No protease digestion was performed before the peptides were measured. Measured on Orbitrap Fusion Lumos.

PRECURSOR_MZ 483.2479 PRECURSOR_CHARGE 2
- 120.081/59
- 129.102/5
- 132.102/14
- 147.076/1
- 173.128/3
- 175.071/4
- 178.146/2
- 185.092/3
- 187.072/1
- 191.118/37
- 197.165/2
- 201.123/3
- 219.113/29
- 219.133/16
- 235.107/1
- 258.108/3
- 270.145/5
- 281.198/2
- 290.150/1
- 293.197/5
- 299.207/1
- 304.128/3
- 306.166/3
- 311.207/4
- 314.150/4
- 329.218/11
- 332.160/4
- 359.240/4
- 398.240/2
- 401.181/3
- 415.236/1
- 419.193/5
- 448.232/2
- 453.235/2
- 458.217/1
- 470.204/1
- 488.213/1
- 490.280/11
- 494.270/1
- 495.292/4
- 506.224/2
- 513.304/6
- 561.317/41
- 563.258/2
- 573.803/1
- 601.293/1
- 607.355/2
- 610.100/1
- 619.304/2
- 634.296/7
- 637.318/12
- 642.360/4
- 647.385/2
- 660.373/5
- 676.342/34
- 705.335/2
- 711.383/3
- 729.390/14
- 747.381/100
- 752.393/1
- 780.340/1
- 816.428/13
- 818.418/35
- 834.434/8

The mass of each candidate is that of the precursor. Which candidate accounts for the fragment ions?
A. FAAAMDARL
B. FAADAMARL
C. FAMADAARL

Best fit: B

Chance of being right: 99%
Annotated peaks: 132.102 y1 +L; 359.240 y3 +AR; 490.280 y4 +M; 561.317 y5 +A; 676.342 y6 +D; 747.381 y7 +A; 818.418 y8 +A; 219.113 b2 +FA; 290.150 b3 +A; 191.118 a2; 187.072 internal-AD; 258.108 internal-AAD; 120.081 F immonium